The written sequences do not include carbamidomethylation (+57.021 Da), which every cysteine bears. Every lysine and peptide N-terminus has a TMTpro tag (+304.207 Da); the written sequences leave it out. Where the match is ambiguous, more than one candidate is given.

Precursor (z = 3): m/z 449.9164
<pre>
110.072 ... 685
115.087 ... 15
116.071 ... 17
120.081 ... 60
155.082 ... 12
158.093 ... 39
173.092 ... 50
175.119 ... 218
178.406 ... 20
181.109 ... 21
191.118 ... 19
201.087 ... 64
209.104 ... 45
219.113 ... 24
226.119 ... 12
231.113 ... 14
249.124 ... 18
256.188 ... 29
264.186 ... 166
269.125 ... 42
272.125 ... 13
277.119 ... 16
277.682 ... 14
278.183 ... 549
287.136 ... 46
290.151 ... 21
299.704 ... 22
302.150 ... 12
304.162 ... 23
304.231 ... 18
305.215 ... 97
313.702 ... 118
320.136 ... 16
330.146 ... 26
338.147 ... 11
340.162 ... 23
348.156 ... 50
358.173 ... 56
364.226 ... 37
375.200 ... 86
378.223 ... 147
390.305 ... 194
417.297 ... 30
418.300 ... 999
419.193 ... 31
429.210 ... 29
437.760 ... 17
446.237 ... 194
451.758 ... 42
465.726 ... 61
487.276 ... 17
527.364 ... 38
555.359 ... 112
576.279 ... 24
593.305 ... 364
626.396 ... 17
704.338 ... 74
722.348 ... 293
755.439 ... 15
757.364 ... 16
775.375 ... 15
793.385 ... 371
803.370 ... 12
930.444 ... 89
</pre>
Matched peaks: 175.119 [y1+] | 304.162 [y2+] | 375.200 [y3+] | 446.237 [y4+] | 593.305 [y5+] | 722.348 [y6+] | 793.385 [y7+] | 930.444 [y8+] | 465.726 [y8++] | 418.300 [b1+] | 555.359 [b2+] | 278.183 [b2++] | 626.396 [b3+] | 313.702 [b3++] | 755.439 [b4+] | 378.223 [b4++] | 451.758 [b5++] | 487.276 [b6++] | 158.093 [y1-NH3+] | 287.136 [y2-NH3+] | 358.173 [y3-NH3+] | 429.210 [y4-NH3+] | 576.279 [y5-NH3+] | 704.338 [y6-H2O+] | 775.375 [y7-H2O+] | 390.305 [a1+] | 527.364 [a2+] | 173.092 [int(AE-CO)] | 181.109 [int(HA-CO)] | 191.118 [int(FA-CO)] | 201.087 [int(AE)] | 209.104 [int(HA)] | 219.113 [int(FA)] | 249.124 [int(EF-CO)] | 272.125 [int(AAE)] | 277.119 [int(EF)] | 290.151 [int(FAA)] | 320.136 [int(HAE-H2O)] | 330.146 [int(AEF-H2O)] | 338.147 [int(HAE)] | 348.156 [int(AEF)] | 419.193 [int(AEFA)] | 110.072 [immonium H] | 120.081 [immonium F] | 305.215 [tag ion]
Assignment: LHAEFAAER, probability 99%
PTMs: only the fixed ones; Precursor mass error: +0.5 ppm; Matched intensity: 91%; Cleavages seen: 8 of 8; Species: Homo sapiens

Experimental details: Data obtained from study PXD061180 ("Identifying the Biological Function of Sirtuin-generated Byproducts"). The origin of the sample is Homo sapiens. Sample conditions: strain: HCT116; material: cell lysate; extract: soluble fraction after 48-58 °C heat gradient; multiplexed treatments: water control, O-acetyl-ADP-ribose, ADP-ribose, nicotinamide, NAD, AMP (1 mM each). Digestion enzyme: trypsin. Precursors were fragmented using HCD; instrument: Orbitrap Fusion Lumos.